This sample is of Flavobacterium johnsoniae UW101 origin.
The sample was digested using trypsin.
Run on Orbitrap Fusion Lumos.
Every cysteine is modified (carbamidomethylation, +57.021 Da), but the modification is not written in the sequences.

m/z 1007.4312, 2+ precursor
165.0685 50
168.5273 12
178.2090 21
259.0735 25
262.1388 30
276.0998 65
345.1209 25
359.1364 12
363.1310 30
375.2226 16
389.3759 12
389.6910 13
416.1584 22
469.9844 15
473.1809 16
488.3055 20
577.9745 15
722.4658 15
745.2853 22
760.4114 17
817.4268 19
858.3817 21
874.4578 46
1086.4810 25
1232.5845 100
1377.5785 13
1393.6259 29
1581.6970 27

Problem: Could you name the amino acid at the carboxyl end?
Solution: Lysine, i.e. K.

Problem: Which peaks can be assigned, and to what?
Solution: 259.0735: b2-NH3, 262.1388: y2, 276.0998: b2, 345.1209: b3-H2O, 359.1364: internal TCP, 363.1310: b3, 375.2226: y3, 416.1584: b4-H2O, 473.1809: internal PTCGG, 488.3055: y4, 760.4114: y7, 817.4268: y8, 874.4578: y9, 1232.5845: y12

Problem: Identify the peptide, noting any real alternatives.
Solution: M(ox)QSASTCPTCGGSGQILDK [firm]

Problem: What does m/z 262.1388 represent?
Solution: Identity of m/z 262.1388: y2 - the last 2 residues (DK), charge 1+.